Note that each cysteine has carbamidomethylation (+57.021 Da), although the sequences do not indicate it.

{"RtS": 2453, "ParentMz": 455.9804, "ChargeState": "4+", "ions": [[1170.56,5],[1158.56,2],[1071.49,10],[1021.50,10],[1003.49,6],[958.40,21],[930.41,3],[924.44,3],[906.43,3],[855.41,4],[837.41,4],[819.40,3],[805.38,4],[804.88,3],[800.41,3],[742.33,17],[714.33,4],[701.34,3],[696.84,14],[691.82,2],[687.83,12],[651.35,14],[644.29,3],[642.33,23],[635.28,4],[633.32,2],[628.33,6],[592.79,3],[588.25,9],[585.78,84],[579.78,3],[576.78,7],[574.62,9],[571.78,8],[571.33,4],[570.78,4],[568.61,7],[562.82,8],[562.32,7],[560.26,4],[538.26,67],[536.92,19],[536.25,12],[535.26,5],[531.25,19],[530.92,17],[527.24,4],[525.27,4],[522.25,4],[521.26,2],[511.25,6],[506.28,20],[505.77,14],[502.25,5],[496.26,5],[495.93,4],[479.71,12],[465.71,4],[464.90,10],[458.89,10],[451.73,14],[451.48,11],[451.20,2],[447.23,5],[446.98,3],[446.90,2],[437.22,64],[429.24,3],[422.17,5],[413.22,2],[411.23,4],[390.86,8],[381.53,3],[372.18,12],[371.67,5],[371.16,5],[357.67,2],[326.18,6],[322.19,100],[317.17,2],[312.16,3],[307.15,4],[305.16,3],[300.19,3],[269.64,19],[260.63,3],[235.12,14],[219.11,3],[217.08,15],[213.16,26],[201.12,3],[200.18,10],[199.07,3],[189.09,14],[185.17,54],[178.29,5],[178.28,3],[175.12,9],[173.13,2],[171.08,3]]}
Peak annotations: 173.13 int LS-28, 175.12 y1, 185.17 a2, 189.09 int SE-28, 199.07 int SE-18, 201.12 int LS, 213.16 b2, 217.08 int SE, 219.11 y3^2, 235.12 int PH, 260.63 y4-18^2, 269.64 y4^2, 300.19 b3, 305.16 y2-17, 317.17 y5-18^2, 322.19 y2, 326.18 y5^2, 371.16 int PSGE, 372.18 int PHH, 390.86 b11^3, 411.23 b4-18, 429.24 b4, 437.22 y3, 451.20 int SEPH, 451.48 parent-18^4, 451.73 parent-17^4, 464.90 y12^3, 502.25 y9-18^2, 511.25 y9^2, 521.26 b10^2, 536.92 y14^3, 538.26 y4, 570.78 y10-18^2, 574.62 y15^3, 576.78 b11-18^2, 579.78 y10^2, 585.78 b11^2, 633.32 b12-18^2, 642.33 b12^2, 651.35 y5, 687.83 y12-18^2, 696.84 y12^2, 800.41 b7, 804.88 y14^2, 805.38 y14^2 13C, 819.40 y7-18, 837.41 y7, 906.43 y8-18, 924.44 y8, 1003.49 y9-18, 1021.50 y9, 1158.56 y10, 1170.56 b11
Match: VLSEPHHPSGELTDFR [99%]
Modifications: none; Formula: C80H121N23O26; Mass error: +3.9 ppm; Backbone bonds with an ion: 14 of 15; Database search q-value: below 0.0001; Protein: Acylphosphatase (yccX, P0AB66); Organism: Escherichia coli; Measured neutral mass: 1819.892 Da

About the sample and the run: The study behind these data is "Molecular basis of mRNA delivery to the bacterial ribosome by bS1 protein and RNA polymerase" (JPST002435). The specimen is from Escherichia coli. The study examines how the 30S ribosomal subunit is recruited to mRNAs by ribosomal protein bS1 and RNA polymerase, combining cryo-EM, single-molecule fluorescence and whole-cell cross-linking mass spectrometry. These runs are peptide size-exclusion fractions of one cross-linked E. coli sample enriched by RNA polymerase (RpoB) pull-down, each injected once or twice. Proteins were subjected to digestion with trypsin. Instrument: Orbitrap Fusion Lumos (fragmentation by HCD).